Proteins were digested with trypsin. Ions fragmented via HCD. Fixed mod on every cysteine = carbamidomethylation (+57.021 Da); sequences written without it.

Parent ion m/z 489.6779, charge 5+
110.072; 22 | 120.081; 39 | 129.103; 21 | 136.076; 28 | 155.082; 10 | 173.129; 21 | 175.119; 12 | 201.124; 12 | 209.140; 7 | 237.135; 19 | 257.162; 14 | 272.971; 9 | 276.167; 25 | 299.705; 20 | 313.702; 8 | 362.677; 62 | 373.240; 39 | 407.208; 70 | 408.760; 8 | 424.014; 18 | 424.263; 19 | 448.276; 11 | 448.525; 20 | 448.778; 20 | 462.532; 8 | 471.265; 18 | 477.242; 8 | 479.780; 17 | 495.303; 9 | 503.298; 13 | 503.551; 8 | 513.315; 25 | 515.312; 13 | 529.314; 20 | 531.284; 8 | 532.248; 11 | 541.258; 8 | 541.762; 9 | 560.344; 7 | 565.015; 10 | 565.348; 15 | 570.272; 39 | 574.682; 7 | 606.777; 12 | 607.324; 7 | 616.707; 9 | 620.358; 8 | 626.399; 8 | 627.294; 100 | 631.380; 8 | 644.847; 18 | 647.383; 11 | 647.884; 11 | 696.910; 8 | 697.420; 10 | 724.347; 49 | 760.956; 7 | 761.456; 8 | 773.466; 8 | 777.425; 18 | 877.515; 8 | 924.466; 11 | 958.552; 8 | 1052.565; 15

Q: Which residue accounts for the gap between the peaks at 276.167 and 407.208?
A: The spacing comes out at 131.041. That corresponds to methionine (M), residue mass 131.040.

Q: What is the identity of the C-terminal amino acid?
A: The residue is arginine (R).

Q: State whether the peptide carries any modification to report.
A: Negative.

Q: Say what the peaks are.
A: 175.119 y1, 276.167 y2, 407.208 y3, 570.272 y4, 627.294 y5, 724.347 y6, 362.677 y6^2, 924.466 y8, 1052.565 y9, 644.847 y11^2, 513.315 b4, 257.162 b4^2, 626.399 b5, 313.702 b5^2, 773.466 b6, 958.552 b8, 479.780 b8^2, 529.314 b9^2, 647.383 b11^2, 696.910 b12^2, 760.956 b13^2, 495.303 b4-18, 471.265 b8-17^2, 155.082 internal PG, 173.129 internal SL-28, 201.124 internal SL, 209.140 internal VH-28, 237.135 internal VH, 110.072 immonium H, 120.081 immonium F, 136.076 immonium Y, 647.884 b11^2+i, 761.456 b13^2+i

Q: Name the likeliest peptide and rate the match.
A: {"RKLDLFANVVHVKSLPGYMTR": "99%"}

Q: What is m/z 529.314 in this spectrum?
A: m/z 529.314 is identified as b9^2, representing the first 9 residues (RKLDLFANV), charge 2+.